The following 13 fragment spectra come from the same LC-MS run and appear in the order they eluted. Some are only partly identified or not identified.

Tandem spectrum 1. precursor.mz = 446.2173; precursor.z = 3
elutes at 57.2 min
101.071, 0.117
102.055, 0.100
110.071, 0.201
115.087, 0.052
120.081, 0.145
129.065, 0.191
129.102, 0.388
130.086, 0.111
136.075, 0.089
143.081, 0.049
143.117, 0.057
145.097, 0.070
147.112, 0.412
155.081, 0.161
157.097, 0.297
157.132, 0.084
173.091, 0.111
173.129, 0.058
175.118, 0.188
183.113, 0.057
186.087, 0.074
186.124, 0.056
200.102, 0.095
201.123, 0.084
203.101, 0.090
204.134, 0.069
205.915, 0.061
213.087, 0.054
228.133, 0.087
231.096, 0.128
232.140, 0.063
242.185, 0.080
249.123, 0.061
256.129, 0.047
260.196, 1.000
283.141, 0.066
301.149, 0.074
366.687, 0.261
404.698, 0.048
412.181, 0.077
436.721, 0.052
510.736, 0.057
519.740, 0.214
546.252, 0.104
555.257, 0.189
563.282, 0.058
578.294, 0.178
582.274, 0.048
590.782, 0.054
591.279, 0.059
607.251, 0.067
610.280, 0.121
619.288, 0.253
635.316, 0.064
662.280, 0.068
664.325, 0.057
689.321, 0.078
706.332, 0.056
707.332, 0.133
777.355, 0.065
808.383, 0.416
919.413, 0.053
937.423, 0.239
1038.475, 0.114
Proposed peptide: VGAATETEMKD[Carbamidomethyl]K [toss-up, 45%]; else VGAATETEMK[Carbamidomethyl]DK [long shot, 25%]; else something unlisted [long shot, 30%]
Marked peaks (best match): 808.383 y6, 147.112 y1, 129.102 a2, 157.097 b2, 619.288 y11++, 937.423 y7, 519.740 y8++, 129.065 internal GA, 555.257 y9++, 578.294 y4, 155.081 internal AT-H2O, 707.332 y5, 231.096 internal TE, 610.280 y11-H2O++, 101.071 internal GA-CO, 1038.475 y8, 173.091 internal AT, 130.086 y1-NH3, 546.252 y9-H2O++, 102.055 immonium E, 200.102 internal GAA, 203.101 internal TE-CO, 228.133 b3, 689.321 y5-H2O, 301.149 y2-H2O, 145.097 internal AT-CO, 591.279 y10++ isotope, 510.736 y8-H2O++, 590.782 y10++, 213.087 internal TE-H2O, 919.413 y7-H2O, 115.087 internal AA-CO, 143.081 internal AA, 404.698 y6++

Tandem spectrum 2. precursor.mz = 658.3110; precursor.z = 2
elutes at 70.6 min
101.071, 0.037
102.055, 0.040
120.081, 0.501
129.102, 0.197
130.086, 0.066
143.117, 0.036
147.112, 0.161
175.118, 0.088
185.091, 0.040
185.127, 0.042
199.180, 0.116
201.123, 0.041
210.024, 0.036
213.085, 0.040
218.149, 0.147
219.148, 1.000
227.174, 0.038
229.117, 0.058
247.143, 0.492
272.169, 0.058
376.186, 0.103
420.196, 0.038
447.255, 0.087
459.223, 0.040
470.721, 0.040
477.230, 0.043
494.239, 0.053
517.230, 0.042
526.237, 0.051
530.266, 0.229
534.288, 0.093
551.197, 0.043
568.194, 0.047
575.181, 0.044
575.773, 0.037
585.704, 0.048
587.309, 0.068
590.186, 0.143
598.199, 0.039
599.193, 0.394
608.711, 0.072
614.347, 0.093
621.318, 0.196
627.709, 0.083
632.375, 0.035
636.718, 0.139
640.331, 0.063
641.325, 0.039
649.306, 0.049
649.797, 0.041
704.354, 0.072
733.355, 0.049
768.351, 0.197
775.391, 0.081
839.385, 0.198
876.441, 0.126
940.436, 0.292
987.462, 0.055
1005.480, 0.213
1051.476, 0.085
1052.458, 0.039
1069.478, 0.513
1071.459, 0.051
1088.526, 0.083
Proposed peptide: FVETAM[Oxidation]SSGGSVK [near certain, 99%]
Chemical formula: C55H90N14O21S
Share of listed intensity explained: 70%
Bond coverage: 8 of 12
Marked peaks: 219.148 a2, 1069.478 y11, 120.081 immonium F, 247.143 b2, 940.436 y10, 530.266 b5-H2O, 1005.480 y11-CH4SO, 839.385 y9, 129.102 y1-H2O, 768.351 y8, 621.318 y7, 147.112 y1, 876.441 y10-CH4SO, 376.186 b3, 534.288 y6, 447.255 y5, 1051.476 y11-H2O, 775.391 y9-CH4SO, 704.354 y8-CH4SO, 130.086 y1-NH3, 229.117 internal VE, 526.237 y11-H2O++, 649.306 parent-H2O++, 477.230 b4, 201.123 internal VE-CO, 649.797 parent-NH3++, 102.055 immonium E, 470.721 y10++, 459.223 b4-H2O, 1052.458 y11-NH3, 420.196 y9++, 575.773 y12-H2O++

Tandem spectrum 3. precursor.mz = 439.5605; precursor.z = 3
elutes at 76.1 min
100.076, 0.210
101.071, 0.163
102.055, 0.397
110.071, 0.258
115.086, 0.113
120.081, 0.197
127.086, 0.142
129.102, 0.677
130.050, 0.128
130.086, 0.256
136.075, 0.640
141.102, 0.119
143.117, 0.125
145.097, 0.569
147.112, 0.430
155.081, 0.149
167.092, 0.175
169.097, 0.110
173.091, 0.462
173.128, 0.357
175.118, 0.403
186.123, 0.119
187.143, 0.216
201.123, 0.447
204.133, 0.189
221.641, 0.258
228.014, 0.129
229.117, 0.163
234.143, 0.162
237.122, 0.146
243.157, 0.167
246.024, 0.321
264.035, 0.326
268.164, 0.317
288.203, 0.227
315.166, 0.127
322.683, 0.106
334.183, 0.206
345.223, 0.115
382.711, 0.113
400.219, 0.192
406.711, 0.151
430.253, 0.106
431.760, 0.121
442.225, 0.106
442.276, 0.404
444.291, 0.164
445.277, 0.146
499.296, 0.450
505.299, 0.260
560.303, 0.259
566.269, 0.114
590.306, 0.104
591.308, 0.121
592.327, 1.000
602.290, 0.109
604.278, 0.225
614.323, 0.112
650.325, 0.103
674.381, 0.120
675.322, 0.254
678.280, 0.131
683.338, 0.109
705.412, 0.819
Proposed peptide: unknown

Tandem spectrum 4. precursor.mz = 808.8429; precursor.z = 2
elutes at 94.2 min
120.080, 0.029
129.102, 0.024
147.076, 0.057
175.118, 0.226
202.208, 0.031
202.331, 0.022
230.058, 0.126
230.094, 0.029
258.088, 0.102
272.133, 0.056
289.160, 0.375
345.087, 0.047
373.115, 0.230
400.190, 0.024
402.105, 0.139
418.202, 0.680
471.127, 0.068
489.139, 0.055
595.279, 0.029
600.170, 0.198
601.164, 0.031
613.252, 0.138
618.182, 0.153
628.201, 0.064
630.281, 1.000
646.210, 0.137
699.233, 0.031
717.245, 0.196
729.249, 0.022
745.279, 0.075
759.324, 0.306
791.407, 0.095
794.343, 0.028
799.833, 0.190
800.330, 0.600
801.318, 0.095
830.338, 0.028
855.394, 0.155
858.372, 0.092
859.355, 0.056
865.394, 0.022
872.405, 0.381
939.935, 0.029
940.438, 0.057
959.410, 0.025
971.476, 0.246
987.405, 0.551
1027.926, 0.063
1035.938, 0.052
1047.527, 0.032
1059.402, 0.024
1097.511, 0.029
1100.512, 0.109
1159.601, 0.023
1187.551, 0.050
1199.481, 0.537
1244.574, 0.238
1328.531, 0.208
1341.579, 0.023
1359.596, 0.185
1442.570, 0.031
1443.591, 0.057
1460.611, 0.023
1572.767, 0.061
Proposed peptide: no peptide assigned

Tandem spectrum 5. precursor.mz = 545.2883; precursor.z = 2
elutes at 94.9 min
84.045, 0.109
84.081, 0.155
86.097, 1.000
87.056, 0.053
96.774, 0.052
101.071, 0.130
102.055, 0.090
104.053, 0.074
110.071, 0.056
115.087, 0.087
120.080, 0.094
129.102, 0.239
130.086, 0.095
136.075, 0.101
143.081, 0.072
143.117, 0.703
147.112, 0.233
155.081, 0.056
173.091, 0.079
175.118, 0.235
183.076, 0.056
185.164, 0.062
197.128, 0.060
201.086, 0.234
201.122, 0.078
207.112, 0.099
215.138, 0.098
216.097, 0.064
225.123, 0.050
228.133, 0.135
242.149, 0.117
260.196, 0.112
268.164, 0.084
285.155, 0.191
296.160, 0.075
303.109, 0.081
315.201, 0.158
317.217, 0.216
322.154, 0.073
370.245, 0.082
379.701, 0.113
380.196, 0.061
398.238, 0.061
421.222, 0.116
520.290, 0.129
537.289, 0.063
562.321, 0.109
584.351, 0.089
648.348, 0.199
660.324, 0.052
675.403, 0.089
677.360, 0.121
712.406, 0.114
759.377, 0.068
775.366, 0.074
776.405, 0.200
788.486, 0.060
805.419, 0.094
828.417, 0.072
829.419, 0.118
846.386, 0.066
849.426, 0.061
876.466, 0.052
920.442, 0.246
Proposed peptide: [Carbamidomethyl]-LNGAGASFPAK [long shot, 25%]; else something unlisted [likely, 75%]
Marked peaks: 86.097 immonium L/I, 143.117 a1, 129.102 y1-H2O, 147.112 y1, 285.155 b2, 315.201 y3, 84.081 immonium K-NH3, 677.360 y7, 130.086 y1-NH3, 805.419 y9, 120.080 immonium F, 201.122 y2-NH3, 775.366 b8, 216.097 internal GAS, 87.056 immonium N

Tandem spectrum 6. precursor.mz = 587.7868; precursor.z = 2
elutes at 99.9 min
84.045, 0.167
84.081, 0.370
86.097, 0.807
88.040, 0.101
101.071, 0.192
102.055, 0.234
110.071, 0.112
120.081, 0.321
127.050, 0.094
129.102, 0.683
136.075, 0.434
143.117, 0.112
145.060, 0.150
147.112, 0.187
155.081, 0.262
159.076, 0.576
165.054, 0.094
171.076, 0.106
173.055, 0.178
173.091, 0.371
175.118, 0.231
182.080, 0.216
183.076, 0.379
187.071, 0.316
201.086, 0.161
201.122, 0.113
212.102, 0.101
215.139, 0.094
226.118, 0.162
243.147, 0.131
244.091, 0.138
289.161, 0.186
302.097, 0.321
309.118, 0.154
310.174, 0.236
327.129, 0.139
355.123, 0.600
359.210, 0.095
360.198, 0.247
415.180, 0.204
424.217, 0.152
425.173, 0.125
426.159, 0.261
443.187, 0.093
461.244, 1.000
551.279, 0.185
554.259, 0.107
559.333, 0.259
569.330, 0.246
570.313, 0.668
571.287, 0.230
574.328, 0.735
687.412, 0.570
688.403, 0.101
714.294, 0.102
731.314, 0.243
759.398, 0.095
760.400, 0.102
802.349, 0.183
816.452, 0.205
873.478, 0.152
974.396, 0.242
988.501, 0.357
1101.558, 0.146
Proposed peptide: DAN[Deamidated]GELITAGGR [near certain, 99%]
Chemical formula: C47H79N15O20
Share of listed intensity explained: 40%
Bond coverage: 9 of 11
Marked peaks: 461.244 y5, 86.097 immonium L/I, 574.328 y6, 159.076 a2, 687.412 y7, 988.501 y10, 302.097 b3, 187.071 b2, 360.198 y4, 102.055 immonium E, 175.118 y1, 816.452 y8, 415.180 internal N[Deamidated]GEL, 289.161 y3, 84.045 immonium E-H2O, 873.478 y9, 244.091 internal AN[Deamidated]G, 88.040 a1

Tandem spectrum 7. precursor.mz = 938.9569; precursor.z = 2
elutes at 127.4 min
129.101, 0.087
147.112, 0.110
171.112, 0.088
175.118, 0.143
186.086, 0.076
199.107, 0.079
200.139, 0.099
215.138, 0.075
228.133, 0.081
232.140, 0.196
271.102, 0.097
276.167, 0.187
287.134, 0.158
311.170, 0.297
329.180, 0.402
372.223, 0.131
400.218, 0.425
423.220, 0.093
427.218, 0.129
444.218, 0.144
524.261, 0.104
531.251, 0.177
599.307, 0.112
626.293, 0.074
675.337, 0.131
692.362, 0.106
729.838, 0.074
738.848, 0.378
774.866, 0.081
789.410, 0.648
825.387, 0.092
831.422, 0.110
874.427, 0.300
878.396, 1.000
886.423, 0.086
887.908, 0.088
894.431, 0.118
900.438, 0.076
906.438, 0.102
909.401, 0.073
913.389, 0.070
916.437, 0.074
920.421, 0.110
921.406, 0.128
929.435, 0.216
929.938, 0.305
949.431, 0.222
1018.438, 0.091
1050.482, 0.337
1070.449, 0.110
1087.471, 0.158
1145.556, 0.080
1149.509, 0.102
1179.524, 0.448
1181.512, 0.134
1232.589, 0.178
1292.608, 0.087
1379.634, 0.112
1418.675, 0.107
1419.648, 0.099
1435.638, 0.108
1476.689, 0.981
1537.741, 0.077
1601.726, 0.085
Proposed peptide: [Carbamidomethyl]-GITINTAHVEYETDTR [toss-up, 40%]; else something unlisted [toss-up, 60%]
Marked peaks: 329.180 b3, 929.938 parent-H2O++, 311.170 b3-H2O, 276.167 y2, 175.118 y1, 1435.638 y12, 1149.509 y9, 200.139 a2, 825.387 y14++, 1601.726 b14, 228.133 b2, 774.866 y13++, 913.389 y7

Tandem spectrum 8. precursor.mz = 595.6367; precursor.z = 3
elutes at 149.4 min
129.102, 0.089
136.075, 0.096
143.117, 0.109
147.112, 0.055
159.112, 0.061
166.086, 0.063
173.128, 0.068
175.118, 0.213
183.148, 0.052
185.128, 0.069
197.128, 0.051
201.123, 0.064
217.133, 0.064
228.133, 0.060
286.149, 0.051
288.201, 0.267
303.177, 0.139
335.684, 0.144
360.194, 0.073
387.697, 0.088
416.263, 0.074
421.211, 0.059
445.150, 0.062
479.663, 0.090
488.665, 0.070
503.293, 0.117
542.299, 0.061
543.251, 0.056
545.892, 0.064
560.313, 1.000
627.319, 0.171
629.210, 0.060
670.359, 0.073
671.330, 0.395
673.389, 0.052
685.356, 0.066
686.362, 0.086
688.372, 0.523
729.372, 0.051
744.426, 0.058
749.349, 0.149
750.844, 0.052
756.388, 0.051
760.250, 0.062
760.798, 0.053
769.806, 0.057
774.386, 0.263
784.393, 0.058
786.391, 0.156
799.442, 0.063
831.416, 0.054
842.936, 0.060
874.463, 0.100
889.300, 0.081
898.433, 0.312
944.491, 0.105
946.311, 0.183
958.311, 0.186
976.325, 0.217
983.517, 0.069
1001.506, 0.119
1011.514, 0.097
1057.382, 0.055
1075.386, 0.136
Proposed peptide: [Carbamidomethyl]-VRDDQLGGIFSHDIR [long shot, 35%]; else VRDD[Carbamidomethyl]QLGGIFSHDIR [long shot, 15%]; else VRD[Carbamidomethyl]DQLGGIFSHDIR [long shot, 15%]; else something unlisted [long shot, 35%]
Marked peaks (best match): 898.433 b8, 288.201 y2, 774.386 y6, 175.118 y1, 627.319 y5, 749.349 b13++, 1001.506 y9, 944.491 y8, 1011.514 b9, 129.102 a1, 387.697 y6++, 983.517 a9, 228.133 internal LGG, 421.211 b7++, 784.393 b6, 543.251 b4

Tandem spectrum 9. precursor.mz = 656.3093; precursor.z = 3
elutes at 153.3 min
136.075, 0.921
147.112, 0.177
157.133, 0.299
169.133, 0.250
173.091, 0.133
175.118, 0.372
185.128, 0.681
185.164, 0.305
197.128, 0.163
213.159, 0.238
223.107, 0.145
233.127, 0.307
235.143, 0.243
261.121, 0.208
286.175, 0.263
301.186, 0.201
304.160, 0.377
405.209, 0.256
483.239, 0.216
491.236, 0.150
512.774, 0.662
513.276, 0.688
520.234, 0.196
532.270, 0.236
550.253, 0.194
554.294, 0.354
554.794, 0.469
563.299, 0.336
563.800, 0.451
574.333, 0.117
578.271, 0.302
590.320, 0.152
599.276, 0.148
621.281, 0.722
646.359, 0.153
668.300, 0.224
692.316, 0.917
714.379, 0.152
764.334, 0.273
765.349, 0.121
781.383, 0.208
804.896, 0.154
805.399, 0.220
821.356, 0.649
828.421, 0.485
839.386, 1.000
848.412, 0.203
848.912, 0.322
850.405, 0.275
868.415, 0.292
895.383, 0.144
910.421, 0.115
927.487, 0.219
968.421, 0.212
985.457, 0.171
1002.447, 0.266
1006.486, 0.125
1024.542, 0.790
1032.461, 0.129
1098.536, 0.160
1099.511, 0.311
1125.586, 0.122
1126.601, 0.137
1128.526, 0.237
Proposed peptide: FDK[Carbamidomethyl]GYISPYFATDTER [toss-up, 55%]; else FD[Carbamidomethyl]KGYISPYFATDTER [long shot, 10%]; else [Carbamidomethyl]-FDKGYISPYFATDTER [long shot, 5%]; else something unlisted [long shot, 30%]
Marked peaks (best match): 839.386 y7, 136.075 immonium Y, 692.316 y6, 621.281 y5, 304.160 y2, 175.118 y1, 868.415 b7, 850.405 b7-H2O, 1002.447 y8, 405.209 y3, 1128.526 b9, 668.300 b5, 483.239 b8++, 781.383 b6, 520.234 y4, 550.253 y9++, 910.421 y15++

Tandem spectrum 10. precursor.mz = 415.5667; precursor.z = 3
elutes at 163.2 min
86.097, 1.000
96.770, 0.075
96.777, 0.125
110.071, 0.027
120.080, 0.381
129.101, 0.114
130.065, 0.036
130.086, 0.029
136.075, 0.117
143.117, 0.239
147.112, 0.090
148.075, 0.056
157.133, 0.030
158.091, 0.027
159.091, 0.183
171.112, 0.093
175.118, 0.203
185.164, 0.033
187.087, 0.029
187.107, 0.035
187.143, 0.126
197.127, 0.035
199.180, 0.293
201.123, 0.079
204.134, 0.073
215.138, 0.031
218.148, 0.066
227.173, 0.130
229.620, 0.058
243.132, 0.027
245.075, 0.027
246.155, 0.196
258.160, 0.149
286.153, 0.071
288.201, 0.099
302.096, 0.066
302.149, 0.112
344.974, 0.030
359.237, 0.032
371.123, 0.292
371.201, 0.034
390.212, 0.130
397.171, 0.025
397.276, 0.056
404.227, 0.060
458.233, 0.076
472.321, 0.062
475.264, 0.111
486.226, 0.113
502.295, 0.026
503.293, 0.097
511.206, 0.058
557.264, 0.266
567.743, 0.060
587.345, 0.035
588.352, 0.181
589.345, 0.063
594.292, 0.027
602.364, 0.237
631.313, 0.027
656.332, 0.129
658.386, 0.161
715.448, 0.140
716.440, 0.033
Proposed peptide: DRVDAVLAWAK as its M+1 isotope [near certain, 99%]
Chemical formula: C56H90N16O16
Share of listed intensity explained: 36%
Bond coverage: 8 of 10
Marked peaks: 86.097 immonium L/I, 557.264 b5, 159.091 immonium W, 588.352 y5, 656.332 b6, 129.101 y1-H2O, 486.226 b4, 475.264 y4, 147.112 y1, 201.123 y2-NH3, 458.233 y4-NH3, 218.148 y2, 404.227 y3, 229.620 y4-NH3++, 371.201 b3, 130.086 y1-NH3

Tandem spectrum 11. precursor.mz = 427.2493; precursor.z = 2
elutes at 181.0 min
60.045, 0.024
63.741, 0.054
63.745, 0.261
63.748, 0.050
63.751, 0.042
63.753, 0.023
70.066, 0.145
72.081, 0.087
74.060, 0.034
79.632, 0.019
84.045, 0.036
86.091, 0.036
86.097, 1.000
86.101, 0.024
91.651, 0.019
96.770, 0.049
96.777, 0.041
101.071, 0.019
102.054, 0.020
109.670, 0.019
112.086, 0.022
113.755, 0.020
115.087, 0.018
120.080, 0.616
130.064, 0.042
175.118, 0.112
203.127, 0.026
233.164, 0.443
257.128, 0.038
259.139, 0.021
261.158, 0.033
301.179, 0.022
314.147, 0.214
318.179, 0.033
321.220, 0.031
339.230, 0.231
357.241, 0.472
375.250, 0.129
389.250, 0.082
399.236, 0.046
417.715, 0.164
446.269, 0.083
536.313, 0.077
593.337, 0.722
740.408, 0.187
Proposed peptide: LFGFLTR [very likely, 95%]
Chemical formula: C42H64N10O9
Share of listed intensity explained: 57%
Bond coverage: 5 of 6
Marked peaks: 86.097 immonium L/I, 593.337 y5, 120.080 immonium F, 233.164 a2, 740.408 y6, 175.118 y1, 389.250 y3, 536.313 y4, 74.060 immonium T, 261.158 b2, 318.179 b3, 112.086 immonium R-NH3, 259.139 y2-NH3

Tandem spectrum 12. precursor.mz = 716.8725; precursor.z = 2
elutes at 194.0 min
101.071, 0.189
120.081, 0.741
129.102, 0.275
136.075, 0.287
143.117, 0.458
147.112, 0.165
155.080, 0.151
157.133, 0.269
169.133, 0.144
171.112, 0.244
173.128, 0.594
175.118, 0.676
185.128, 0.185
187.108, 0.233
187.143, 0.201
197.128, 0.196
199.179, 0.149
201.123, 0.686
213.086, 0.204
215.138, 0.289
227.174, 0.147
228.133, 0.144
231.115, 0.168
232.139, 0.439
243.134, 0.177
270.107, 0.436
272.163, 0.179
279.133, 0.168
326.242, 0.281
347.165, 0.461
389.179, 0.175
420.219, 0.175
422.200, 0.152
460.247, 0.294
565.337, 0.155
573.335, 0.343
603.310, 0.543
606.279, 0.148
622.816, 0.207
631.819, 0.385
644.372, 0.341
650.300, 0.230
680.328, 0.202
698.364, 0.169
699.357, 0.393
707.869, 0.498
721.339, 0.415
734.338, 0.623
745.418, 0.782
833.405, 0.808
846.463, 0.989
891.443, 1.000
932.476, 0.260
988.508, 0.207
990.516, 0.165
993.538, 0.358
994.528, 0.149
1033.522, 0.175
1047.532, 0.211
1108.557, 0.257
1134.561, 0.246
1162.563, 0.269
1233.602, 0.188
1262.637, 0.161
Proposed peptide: SLANGVGLAWW[Dioxidation]AR [toss-up, 45%]; else SLANGVGLAW[Dioxidation]WAR [toss-up, 45%]
Marked peaks (best match): 891.443 y7, 201.123 b2, 175.118 y1, 173.128 a2, 707.869 parent-H2O++, 721.339 y5, 650.300 y4, 1047.532 y9, 272.163 b3, 990.516 y8

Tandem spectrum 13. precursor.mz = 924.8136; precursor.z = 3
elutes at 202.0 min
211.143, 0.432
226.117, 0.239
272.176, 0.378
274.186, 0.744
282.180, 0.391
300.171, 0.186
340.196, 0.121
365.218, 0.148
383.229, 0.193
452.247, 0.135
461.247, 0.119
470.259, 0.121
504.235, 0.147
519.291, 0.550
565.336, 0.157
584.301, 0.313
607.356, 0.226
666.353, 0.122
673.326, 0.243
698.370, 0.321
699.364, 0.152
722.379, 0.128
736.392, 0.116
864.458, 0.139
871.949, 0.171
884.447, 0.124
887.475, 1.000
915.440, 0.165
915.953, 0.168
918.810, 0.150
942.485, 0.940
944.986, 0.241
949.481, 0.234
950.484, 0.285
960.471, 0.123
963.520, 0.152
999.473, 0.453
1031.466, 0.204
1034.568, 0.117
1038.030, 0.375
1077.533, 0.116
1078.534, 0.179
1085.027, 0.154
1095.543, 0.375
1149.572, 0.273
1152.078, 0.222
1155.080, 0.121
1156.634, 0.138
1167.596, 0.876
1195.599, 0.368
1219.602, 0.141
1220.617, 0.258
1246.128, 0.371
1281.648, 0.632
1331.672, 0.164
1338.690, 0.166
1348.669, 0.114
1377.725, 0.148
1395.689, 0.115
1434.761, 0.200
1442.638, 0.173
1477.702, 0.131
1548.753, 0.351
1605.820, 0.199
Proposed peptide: PLATSLDWDPNKGPLPQPLIDDDVR [near certain, 99%]
Chemical formula: C124H194N32O40
Share of listed intensity explained: 63%
Bond coverage: 14 of 24
Marked peaks: 887.475 y16++, 942.485 y8, 1167.596 y10, 274.186 y2, 1281.648 y23++, 999.473 b9, 211.143 b2, 282.180 b3, 1095.543 y19++, 1038.030 y18++, 1246.128 y22++, 1195.599 y21++, 698.370 b7, 584.301 y10++, 944.986 y17++, 226.117 internal PQ, 607.356 internal PNKGPL, 1152.078 y20++, 1434.761 y13, 1605.820 b15, 383.229 b4, 565.336 b6-H2O, 918.810 parent-H2O+++, 365.218 b4-H2O, 1377.725 y12, 504.235 y4, 452.247 b5-H2O, 884.447 b8, 470.259 b5, 340.196 internal PNK, 1395.689 b13

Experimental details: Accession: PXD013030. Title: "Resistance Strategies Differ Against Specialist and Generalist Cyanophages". Sample conditions: organism: Synechococcus; treatment: cyanophage infection. Enzyme: trypsin. Instrument used: Q Exactive. Fragmentation used: HCD.